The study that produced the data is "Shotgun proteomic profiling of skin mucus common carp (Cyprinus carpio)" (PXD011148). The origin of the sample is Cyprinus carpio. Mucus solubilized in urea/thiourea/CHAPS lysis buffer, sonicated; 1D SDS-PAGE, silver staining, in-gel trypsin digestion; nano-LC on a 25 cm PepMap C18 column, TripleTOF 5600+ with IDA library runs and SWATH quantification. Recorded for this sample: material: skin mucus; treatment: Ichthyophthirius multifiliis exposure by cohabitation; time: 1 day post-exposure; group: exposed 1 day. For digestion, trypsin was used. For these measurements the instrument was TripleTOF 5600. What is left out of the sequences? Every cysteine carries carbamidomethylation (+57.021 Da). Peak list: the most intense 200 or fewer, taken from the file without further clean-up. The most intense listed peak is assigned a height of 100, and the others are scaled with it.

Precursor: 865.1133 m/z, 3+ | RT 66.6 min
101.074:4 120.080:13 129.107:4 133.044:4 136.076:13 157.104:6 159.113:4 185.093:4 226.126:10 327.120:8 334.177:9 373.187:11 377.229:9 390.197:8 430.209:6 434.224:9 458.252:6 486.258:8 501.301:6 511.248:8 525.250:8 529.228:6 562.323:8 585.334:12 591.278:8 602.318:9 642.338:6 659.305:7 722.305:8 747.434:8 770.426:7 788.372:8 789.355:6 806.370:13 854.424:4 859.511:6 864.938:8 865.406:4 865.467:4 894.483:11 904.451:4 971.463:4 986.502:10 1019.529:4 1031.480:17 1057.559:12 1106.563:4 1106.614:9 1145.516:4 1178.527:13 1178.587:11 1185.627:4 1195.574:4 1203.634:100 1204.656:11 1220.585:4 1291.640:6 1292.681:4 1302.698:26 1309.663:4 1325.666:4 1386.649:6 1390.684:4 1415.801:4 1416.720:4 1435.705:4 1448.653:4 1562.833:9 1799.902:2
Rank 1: LGYAGNTEPQFIVPSCIAIKESAK - 90%
Modified residues: only the fixed ones
Chemical formula: C116H185N29O36S
Intensity explained: 56%
Ion assignments: {"434.224": "y(4)", "562.323": "y(5)", "859.511": "y(8)", "1106.563": "y(10)", "1203.634": "y(11)", "602.318": "y(11)^2", "1302.698": "y(12)", "1415.801": "y(13)", "1562.833": "y(14)", "894.483": "y(16)^2", "334.177": "b(3)", "806.370": "b(8)", "1031.480": "b(10)", "1178.527": "b(11)", "1291.640": "b(12)", "1390.684": "b(13)", "1185.627": "y(11)-18", "1057.559": "y(19)-18^2", "659.305": "b(7)-18", "788.372": "b(8)-18", "789.355": "b(8)-17", "185.093": "PS internal", "373.187": "PQF internal", "585.334": "PQFIV internal", "120.080": "imm(F)", "136.076": "imm(Y)"}